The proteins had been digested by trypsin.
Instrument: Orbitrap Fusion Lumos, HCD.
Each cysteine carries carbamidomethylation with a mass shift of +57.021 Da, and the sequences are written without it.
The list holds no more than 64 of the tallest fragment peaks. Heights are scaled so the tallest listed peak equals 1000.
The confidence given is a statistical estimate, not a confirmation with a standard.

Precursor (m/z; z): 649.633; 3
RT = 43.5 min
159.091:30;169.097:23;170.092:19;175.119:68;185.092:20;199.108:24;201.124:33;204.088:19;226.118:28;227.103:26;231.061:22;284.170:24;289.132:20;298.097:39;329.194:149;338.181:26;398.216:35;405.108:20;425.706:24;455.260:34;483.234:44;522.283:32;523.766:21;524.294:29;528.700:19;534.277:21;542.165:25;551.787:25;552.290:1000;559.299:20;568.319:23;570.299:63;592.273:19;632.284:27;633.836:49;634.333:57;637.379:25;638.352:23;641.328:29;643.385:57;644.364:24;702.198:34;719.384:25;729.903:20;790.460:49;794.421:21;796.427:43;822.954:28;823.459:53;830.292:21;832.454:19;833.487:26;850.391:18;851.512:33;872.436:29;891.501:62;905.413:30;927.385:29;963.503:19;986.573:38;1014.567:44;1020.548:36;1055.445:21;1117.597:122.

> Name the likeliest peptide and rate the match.
HCDECKPETFGLQLGR (99%)

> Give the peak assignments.
175.119  y1+
643.385  y6+
790.460  y7+
891.501  y8+
1020.548  y9+
1117.597  y10+
559.299  y10++
905.413  y15++
298.097  b2+
542.165  b4+
702.198  b5+
830.292  b6+
528.700  b8++

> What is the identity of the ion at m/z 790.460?
m/z 790.460 corresponds to y7+, i.e. the last 7 residues (FGLQLGR), charge 1+.

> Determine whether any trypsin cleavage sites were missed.
None.

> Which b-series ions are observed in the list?
b2, b4, b5, b6 and b8.

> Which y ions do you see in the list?
y1, y6, y7, y8, y9, y10 and y15.